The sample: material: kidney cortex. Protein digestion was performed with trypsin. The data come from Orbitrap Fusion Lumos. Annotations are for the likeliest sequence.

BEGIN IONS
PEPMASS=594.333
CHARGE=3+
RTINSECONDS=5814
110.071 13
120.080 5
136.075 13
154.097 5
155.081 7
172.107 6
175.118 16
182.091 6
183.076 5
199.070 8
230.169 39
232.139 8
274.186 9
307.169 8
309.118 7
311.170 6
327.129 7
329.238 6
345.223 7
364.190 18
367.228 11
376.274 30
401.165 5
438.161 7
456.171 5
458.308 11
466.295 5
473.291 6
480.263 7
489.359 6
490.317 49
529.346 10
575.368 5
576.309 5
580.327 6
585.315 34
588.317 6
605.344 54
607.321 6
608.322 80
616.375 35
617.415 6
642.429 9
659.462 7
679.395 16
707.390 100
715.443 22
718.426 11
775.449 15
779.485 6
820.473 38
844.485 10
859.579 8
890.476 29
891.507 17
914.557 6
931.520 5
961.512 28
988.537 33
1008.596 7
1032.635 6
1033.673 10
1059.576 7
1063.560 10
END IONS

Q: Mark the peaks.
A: 376.274 y1 +K(+229.16), 490.317 y2 +N, 605.344 y3 +D, 718.426 y4 +L, 775.449 y5 +G, 890.476 y6 +D, 961.512 y7 +A, 480.263 b2 +(+229.16)-YS, 608.322 b3 +Q, 707.390 b4 +V, 820.473 b5 +L, 891.507 b6 +A, 1063.560 b8 +DG, 473.291 y2-NH3, 588.317 y3-NH3, 580.327 a3, 679.395 a4, 401.165 internal DGLD, 136.075 imm(Y), 230.169 tag ion

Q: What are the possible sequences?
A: (+229.16)-YSQVLADGLDNK(+229.16)
Confidence: 0.99
Likely also present: (+229.16)-HVM(+15.99)NLESVNTYEGTHDIHALILGR [z=5] - 175.118 y1, 232.139 y2, 345.223 y3, 458.308 y4, 466.295 b2, 642.429 y6, 779.485 y7